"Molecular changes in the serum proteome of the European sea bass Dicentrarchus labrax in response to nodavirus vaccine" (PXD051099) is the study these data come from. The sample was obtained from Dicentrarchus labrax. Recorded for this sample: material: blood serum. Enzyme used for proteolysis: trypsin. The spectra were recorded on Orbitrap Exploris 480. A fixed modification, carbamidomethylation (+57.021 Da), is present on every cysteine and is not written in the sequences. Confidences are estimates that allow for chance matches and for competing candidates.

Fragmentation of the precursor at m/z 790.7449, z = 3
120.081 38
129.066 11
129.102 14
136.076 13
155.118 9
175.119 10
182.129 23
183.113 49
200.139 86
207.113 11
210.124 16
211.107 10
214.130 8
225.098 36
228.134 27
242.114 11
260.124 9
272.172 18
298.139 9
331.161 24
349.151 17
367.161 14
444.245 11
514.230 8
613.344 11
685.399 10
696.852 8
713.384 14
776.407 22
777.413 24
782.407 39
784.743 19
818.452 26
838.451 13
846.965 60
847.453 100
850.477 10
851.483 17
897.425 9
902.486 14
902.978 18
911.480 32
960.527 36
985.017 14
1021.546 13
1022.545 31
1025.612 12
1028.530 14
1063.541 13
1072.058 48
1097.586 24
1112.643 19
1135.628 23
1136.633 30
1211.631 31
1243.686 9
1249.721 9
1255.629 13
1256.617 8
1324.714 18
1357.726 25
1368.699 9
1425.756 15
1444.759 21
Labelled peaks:
175.119: y(1)
272.172: y(2)
613.344: y(5)
776.407: y(6)
960.527: y(8)
1097.586: y(9)
1211.631: y(10)
1324.714: y(11)
1425.756: y(12)
713.384: y(12) 2+
818.452: y(14) 2+
846.965: y(15) 2+
911.480: y(16) 2+
985.017: y(17) 2+
1028.530: y(18) 2+
1072.058: y(19) 2+
228.134: b(2)
838.451: y(15)-NH3 2+
902.486: y(16)-H2O 2+
902.978: y(16)-NH3 2+
1063.541: y(19)-NH3 2+
210.124: b(2)-H2O
211.107: b(2)-NH3
298.139: b(3)-NH3
1255.629: b(12)-H2O
1256.617: b(12)-NH3
696.852: b(13)-H2O 2+
200.139: a(2)
784.743: precursor-H2O 3+
349.151: internal AYN
120.081: Imm-F
136.076: Imm-Y
Rank 1: QVSSFEGPLTLNHLAYNNLPR
Assignment confidence: confident, 99%
Error: +0.0 ppm | Backbone bonds with an ion: 15 of 20 | Measured neutral mass: 2369.213 Da